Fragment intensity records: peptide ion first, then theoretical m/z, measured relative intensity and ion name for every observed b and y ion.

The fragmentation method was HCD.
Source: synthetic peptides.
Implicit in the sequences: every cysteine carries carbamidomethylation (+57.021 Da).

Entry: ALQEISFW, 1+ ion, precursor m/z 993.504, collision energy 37
185.128  56 b2 | 205.097  25 y1 | 313.187  100 b3 |
352.166  15 y2 | 442.230  59 b4

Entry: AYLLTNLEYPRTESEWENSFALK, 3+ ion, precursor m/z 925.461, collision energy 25
147.113  14 y1 | 235.108  69 b2 | 348.192  76 b3 |
789.451  10 b7 | 847.413  40 y14 2+ | 928.944  31 y15 2+ |
993.466  60 y16 2+ | 1050.008  21 y17 2+ | 1105.524  11 b18 2+ |
1107.029  37 y18 2+ | 1157.553  100 y19 2+ | 1214.095  48 y20 2+ |
1270.637  23 y21 2+

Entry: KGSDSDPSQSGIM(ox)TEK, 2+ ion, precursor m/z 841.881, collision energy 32
147.113  13 y1 | 186.124  4 b2 | 273.156  4 b3 |
276.155  8 y2 | 377.203  17 y3 | 388.183  23 b4 |
475.215  5 b5 | 523.723  1 b11 2+ | 524.238  14 y4 |
547.263  2 y10 2+ | 580.265  3 b12 2+ | 590.242  100 b6 |
637.323  3 y5 | 653.783  4 b13 2+ | 687.294  2 b7 |
694.344  6 y6 | 704.306  1 b14 2+ | 774.326  5 b8 |
777.833  1 y15 2+ | 781.376  14 y7 | 902.385  10 b9 |
909.435  2 y8 | 989.417  8 b10 | 996.467  3 y9 |
1046.438  10 b11 | 1093.519  66 y10 | 1159.523  16 b12 |
1208.546  6 y11 | 1295.578  8 y12 | 1306.558  6 b13 |
1407.606  1 b14 | 1497.637  1 y14 | 1536.648  4 b15 |
1554.659  6 y15

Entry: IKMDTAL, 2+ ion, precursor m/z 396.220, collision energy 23
132.102  100 y1 | 203.139  16 y2 | 242.186  9 b2 |
244.631  1 b4 2+ | 295.154  4 b5 2+ | 304.187  2 y3 |
330.673  2 b6 2+ | 373.227  3 b3 | 419.214  1 y4 |
488.254  8 b4 | 550.254  2 y5 | 589.301  15 b5 |
660.339  33 b6 | 678.349  35 y6

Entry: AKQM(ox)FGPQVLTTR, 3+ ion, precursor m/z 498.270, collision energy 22
175.119  3 y1 | 189.111  1 y3 2+ | 200.139  10 b2 |
238.120  1 b4 2+ | 245.653  10 y4 2+ | 276.167  9 y2 |
295.187  6 y5 2+ | 311.655  1 b5 2+ | 328.198  3 b3 |
340.165  8 b6 2+ | 377.214  60 y3 | 388.692  6 b7 2+ |
407.743  32 y7 2+ | 436.253  15 y8 2+ | 452.721  49 b8 2+ |
475.233  8 b4 | 490.298  100 y4 | 502.255  45 b9 2+ |
509.788  10 y9 2+ | 558.797  8 b10 2+ | 583.305  3 y10 2+ |
589.367  56 y5 | 609.321  2 b11 2+ | 622.302  10 b5 |
647.335  6 y11 2+ | 679.323  17 b6 | 711.382  2 y12 2+ |
717.425  8 y6 | 776.376  2 b7 | 814.478  5 y7 |
871.500  1 y8 | 904.435  13 b8 | 1003.503  7 b9 |
1018.568  1 y9

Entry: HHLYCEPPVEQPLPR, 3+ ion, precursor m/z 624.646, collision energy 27
175.119  5 y1 | 241.658  6 y4 2+ | 272.172  6 y2 |
275.125  12 b2 | 356.155  6 b5 2+ | 388.209  8 b3 |
420.677  12 b6 2+ | 468.269  13 y8 2+ | 469.203  38 b7 2+ |
482.309  32 y4 | 516.795  100 y9 2+ | 517.729  5 b8 2+ |
551.273  17 b4 | 567.263  3 b9 2+ | 610.367  9 y5 |
631.785  5 b10 2+ | 711.303  10 b5 | 739.410  26 y6 |
838.478  9 y7 | 840.346  48 b6 | 935.531  34 y8 |
937.398  4 b7 | 1032.584  18 y9 | 1133.520  3 b9 |
1161.626  2 y10 | 1262.562  3 b10 | 1390.621  2 b11

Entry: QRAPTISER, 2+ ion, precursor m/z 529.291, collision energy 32
175.119  100 y1 | 285.167  15 b2 | 351.693  10 y6 2+ |
391.194  10 y3 | 554.305  8 b5 | 605.325  8 y5 |
667.389  22 b6 | 702.378  37 y6 | 754.421  10 b7 |
773.415  57 y7 | 883.463  48 b8

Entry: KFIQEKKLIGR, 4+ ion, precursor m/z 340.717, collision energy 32
175.119  69 y1 | 232.140  100 y2 | 276.171  11 b2 |
293.705  5 y5 2+ | 345.224  69 y3 | 357.753  11 y6 2+ |
389.255  8 b3 | 411.256  3 y10 3+ | 422.274  4 y7 2+ |
458.309  57 y4 | 486.303  14 y8 2+ | 542.846  15 y9 2+ |
586.404  40 y5 | 616.380  3 y10 2+ | 714.498  15 y6 |
774.451  5 b6 | 843.541  12 y7